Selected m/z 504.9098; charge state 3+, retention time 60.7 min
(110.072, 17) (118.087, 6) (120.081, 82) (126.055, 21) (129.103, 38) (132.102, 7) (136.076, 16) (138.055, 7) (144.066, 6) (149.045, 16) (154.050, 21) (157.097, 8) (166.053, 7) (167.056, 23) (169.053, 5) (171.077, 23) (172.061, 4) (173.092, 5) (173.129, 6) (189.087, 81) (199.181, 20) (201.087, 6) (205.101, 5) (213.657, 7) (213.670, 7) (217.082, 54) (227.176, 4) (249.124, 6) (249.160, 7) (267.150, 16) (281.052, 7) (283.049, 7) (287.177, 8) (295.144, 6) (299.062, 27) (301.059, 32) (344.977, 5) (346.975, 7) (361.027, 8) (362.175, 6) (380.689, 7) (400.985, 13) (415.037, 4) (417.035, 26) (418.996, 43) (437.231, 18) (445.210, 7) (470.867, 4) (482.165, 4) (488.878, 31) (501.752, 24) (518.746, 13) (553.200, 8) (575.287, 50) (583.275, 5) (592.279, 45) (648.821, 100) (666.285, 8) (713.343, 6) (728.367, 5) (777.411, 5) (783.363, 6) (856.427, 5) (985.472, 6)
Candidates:
1) SEFFEQGDRERL: 99%
Modifications: none
Formula: C65H97N19O23
Theoretical neutral mass: 1511.7005 Da
Share of listed intensity explained: 43%
Backbone bonds with an ion: 7 of 11
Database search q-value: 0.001
Species: Homo sapiens
Peak identities: 120.081 -> immonium F; 132.102 -> y(1); 189.087 -> a(2); 217.082 -> b(2); 267.150 -> int. FF-CO; 287.177 -> y(4)++; 295.144 -> int. FF; 437.231 -> y(7)++; 501.752 -> y(8)++; 575.287 -> y(9)++; 648.821 -> y(10)++; 713.343 -> y(11)++; 728.367 -> y(6)-NH3; 856.427 -> y(7)-NH3; 985.472 -> y(8)-NH3

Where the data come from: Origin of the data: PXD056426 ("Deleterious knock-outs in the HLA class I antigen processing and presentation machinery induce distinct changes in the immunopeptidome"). Biological source: Homo sapiens. Sample conditions: strain: HAP1; material: cultured cells; extract: HLA class I immunopeptides (W6/32 immunoprecipitation). Protease: none. Mass spectrometer: Q Exactive HF. Fragmentation method: HCD.